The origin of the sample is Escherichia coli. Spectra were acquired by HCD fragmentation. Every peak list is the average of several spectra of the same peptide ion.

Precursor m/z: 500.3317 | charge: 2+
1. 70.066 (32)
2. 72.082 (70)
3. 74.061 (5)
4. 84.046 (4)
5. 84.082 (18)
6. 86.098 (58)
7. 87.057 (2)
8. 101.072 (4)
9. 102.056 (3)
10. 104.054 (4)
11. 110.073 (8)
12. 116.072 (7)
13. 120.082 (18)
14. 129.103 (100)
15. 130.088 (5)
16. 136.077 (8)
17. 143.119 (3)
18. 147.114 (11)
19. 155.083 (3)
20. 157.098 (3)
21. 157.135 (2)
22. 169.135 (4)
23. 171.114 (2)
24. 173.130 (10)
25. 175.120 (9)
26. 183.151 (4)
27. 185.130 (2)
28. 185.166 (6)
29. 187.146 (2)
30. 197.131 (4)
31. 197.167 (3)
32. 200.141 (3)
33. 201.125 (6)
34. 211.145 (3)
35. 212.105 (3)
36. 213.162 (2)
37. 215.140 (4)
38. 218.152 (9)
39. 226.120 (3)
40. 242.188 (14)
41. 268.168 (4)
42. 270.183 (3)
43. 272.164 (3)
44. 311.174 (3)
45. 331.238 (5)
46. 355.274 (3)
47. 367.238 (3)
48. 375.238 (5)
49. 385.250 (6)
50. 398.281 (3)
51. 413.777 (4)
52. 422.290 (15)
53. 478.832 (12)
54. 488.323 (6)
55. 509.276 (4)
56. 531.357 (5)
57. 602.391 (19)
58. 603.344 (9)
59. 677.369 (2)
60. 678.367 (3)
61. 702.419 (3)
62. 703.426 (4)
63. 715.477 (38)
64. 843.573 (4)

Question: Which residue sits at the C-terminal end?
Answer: Lysine [K].

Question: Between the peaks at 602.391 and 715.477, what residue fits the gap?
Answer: Subtraction gives 113.086, which matches the residue mass of leucine or isoleucine (L/I) (113.084).

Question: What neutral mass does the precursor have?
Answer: 998.649 Da, the result of (m/z minus 1.00728) times 2.

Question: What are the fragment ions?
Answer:
y1 147.11
y2 218.15
y3 331.24
y5 531.36
y6 602.39
y7 715.48
y8 843.57
y8(2+) 422.29
b1 157.10
b3 398.28
y1-17 130.09
y2-18 200.14
y2-17 201.13
y8-17(2+) 413.78
b2-17 268.17
a1 129.10
int(LA-28) 157.14
int(LA) 185.13
int(KL) 242.19
int(LAS) 272.16
int(LASI) 385.25
immonium K-17 84.08
immonium L/I 86.10

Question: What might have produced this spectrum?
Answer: [+43.0058]-LKLASILAK
Certainty: firm
Not ruled out: none in contention

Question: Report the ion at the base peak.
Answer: At m/z 129.103 the ion is a1, which denotes the first residue (L), charge 1+, minus CO.

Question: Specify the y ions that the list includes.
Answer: y1, y2, y3, y5, y6, y7 and y8.

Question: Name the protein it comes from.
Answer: Acetyl-coenzyme A carboxylase carboxyl transferase subunit beta (accD, P0A9Q5), residues 268 to 276.

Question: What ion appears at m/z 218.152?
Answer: The peak at m/z 218.152 comes from y2, that is, the last 2 residues (AK), charge 1+.